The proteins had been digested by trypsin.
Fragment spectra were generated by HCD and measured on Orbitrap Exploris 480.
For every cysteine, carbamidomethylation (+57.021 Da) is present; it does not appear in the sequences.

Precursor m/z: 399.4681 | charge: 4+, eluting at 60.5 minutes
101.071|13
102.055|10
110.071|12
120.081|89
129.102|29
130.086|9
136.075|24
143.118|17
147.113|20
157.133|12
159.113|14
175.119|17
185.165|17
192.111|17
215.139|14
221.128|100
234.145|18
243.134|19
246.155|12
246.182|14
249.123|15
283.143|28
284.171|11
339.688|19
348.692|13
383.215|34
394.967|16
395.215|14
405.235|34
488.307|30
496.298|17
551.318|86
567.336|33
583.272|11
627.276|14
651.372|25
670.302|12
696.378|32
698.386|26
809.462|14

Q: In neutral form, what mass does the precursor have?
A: In daltons, 1593.843, from (m/z − 1.00728) × 4.

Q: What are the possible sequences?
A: QDDKLSVLEAIHAR 99%

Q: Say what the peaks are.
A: y3 = 383.215, y7++ = 405.235, y5 = 567.336, y6 = 696.378, y6-H2O++ = 339.688, y1 = 175.119, y4 = 496.298, y3++ = 192.111, parent-H2O++++ = 394.967, parent-NH3++++ = 395.215, y7 = 809.462, y6++ = 348.692, a1 = 101.071, immonium H = 110.071, b6-NH3 = 670.302, y2 = 246.155, b5-NH3 = 583.272, y5++ = 284.171, immonium E = 102.055

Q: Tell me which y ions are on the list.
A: y1, y2, y3, y4, y5, y6 and y7.